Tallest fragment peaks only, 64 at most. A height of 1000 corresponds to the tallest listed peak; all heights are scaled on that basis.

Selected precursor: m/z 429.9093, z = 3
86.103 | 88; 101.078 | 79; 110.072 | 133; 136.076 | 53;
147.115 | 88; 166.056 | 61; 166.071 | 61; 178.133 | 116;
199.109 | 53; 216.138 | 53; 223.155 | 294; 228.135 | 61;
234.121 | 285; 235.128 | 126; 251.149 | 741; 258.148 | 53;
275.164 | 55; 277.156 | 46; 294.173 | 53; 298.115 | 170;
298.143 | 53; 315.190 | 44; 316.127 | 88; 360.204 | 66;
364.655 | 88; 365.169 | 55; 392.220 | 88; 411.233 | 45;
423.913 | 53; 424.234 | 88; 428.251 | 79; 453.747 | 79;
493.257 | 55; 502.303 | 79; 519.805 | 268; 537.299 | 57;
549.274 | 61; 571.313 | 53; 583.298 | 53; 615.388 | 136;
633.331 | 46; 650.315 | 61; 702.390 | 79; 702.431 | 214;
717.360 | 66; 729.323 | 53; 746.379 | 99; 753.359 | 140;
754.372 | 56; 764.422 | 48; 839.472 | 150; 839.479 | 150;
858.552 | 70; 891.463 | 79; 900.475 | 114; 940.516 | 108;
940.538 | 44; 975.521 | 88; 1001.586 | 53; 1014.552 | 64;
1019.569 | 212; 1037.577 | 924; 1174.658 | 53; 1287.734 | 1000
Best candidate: LHPTHSINIQK
Confidence: weak, 50%
Lower-ranked matches: LHPTHSLNIQK (weak, 50%)
These differ only by I and L, which have the same mass.
Precursor neutral mass: 1286.706 Da
What each peak is for the first candidate: imm H (110.072); y1 (147.115); a2 (223.155); b2 (251.149); y2-NH3 (258.148); y10+++ (392.220); y7-H2O++ (411.233); precursor-H2O+++ (423.913); precursor-NH3+++ (424.234); internal SINI (428.251); y4 (502.303); b10++ (571.313); y5 (615.388); y6 (702.431); y7 (839.472); b8 (900.475); y8 (940.516); y9-H2O (1019.569); y9 (1037.577); y10 (1174.658)

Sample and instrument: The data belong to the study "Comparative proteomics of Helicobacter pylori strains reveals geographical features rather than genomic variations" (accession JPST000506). The sample: organism: Helicobacter pylori. The proteins had been digested by trypsin.